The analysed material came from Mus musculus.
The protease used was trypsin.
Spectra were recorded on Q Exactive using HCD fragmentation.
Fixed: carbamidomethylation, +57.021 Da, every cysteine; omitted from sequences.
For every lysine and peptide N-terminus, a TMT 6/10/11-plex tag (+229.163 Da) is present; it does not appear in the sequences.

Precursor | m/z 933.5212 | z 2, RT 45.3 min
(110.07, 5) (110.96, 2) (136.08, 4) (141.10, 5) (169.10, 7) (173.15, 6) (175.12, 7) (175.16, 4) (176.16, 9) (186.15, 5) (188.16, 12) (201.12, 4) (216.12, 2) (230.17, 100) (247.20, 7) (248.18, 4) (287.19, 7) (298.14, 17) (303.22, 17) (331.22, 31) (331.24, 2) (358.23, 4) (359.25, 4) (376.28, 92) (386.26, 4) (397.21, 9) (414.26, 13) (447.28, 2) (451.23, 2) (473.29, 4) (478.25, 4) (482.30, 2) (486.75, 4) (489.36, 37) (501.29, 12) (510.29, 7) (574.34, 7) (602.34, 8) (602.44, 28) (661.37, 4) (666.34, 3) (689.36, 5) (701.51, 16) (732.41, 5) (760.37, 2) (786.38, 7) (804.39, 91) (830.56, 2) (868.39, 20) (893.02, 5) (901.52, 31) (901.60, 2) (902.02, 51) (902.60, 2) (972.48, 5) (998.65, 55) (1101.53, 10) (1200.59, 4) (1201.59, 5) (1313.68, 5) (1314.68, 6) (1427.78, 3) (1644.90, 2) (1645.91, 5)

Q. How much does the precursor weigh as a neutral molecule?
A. 1865.028 Da, where the mass equals 2 times (m/z − 1.00728).

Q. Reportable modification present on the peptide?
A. Yes; oxidation on M2.

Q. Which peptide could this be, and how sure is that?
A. TM(ox)STSDPAEVLIK, 0.99

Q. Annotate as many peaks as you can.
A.
230.17 intact tag
298.14 internal-PAE
303.22 a1
331.22 b1
359.25 y1-NH3
376.28 y1
397.21 internal-PAEV
414.26 b2-CH4SO
478.25 b2
489.36 y2
501.29 b3-CH4SO
510.29 internal-PAEVL
602.34 b4-CH4SO
602.44 y3
666.34 b4
689.36 b5-CH4SO
701.51 y4
804.39 b6-CH4SO
830.56 y5
868.39 b6
901.52 p-CH4SO++
902.02 p-CH4SO++ iso1
972.48 b8-CH4SO
998.65 y7
1101.53 b9-CH4SO
1200.59 b10-CH4SO
1201.59 b10-CH4SO iso1
1313.68 b11-CH4SO
1314.68 b11-CH4SO iso1

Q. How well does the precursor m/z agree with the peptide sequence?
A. The computed m/z is 933.5184; the error is therefore +3.0 ppm.